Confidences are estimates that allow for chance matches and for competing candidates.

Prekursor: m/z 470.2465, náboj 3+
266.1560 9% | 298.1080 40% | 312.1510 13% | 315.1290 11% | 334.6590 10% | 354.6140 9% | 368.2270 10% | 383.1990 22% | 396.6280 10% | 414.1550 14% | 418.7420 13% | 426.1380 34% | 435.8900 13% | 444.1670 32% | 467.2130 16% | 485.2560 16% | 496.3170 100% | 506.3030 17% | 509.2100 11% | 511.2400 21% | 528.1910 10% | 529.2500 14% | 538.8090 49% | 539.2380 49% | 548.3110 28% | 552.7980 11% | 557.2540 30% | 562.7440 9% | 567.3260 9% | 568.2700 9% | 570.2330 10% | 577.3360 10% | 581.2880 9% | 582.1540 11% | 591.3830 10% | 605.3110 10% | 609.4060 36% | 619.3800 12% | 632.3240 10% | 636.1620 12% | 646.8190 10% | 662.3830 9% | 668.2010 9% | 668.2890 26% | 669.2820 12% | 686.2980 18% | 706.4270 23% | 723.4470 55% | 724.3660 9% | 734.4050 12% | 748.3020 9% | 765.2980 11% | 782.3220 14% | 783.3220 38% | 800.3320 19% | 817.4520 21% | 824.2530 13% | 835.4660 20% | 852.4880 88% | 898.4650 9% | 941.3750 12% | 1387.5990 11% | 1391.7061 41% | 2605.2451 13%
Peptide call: QADEIENILVHK
Match confidence: 99%
Elemental formula: C61H101N17O21; Monoisotopic mass: 1407.7358 Da; Error: -12.8 ppm; Bond coverage: 6 of 11; Source protein: Actin-related protein 2/3 complex subunit 4 (PDIGIT_LOCUS12294, A0A9W4UQ91); Organism: Periconia digitata; Residues the ladder does not order: Q1-D3, L9-K12
Peaks accounted for: [(496.32, "y4"), (609.41, "y5"), (723.45, "y6"), (852.49, "y7"), (315.13, "b3"), (444.17, "b4"), (557.25, "b5"), (686.30, "b6"), (800.33, "b7"), (706.43, "y6-NH3"), (835.47, "y7-NH3"), (538.81, "y9-H2O²⁺"), (632.32, "y11-NH3²⁺"), (298.11, "b3-NH3"), (539.24, "b5-H2O"), (668.29, "b6-H2O"), (782.32, "b7-H2O"), (783.32, "b7-NH3")]

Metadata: The analysed material came from Periconia digitata. Recorded for this sample: strain: Y3 (CNCM I-4278); material: mycelium. Peptides were produced with trypsin as the protease. Acquisition was done on timsTOF Pro.